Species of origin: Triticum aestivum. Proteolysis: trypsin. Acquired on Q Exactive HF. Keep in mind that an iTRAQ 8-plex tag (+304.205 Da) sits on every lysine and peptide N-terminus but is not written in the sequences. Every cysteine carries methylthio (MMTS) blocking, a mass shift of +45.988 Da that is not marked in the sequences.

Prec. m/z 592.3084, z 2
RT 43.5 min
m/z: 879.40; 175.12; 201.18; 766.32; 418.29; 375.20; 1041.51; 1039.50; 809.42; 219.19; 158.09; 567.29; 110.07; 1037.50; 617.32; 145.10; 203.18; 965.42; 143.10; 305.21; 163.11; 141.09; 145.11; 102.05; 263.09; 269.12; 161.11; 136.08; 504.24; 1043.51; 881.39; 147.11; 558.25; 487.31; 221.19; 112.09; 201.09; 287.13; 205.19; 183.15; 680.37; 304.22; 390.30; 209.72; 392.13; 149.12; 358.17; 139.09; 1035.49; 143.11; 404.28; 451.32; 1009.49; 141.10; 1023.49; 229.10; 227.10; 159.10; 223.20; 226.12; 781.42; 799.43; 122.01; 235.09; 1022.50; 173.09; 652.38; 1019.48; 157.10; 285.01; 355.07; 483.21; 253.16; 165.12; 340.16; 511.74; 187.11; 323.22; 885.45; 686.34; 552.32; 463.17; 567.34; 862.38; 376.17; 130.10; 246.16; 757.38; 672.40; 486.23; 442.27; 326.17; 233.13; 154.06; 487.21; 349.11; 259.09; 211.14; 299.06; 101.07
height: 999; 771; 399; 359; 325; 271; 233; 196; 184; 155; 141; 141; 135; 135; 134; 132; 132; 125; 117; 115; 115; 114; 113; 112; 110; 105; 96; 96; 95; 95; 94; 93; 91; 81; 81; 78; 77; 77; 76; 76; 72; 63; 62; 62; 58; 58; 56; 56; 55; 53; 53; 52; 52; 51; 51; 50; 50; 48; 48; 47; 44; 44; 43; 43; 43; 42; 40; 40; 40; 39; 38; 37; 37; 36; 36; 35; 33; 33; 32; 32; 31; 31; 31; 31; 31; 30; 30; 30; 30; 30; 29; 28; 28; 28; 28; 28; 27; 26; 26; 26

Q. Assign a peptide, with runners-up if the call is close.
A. LCLEAER 98%

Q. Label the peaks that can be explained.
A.
mz,ion
102.05,imm E
112.09,imm R-17
158.09,y1-17
175.12,y1
287.13,y2-17
305.21,tag ion
358.17,y3-17
375.20,y3
390.30,a1
392.13,int CLE
418.29,b1
463.17,int CLEA
486.23,y4-18
487.21,y4-17
504.24,y4
567.29,b2
617.32,y5
652.38,a3
680.37,b3
766.32,y6
781.42,a4
809.42,b4
1009.49,b6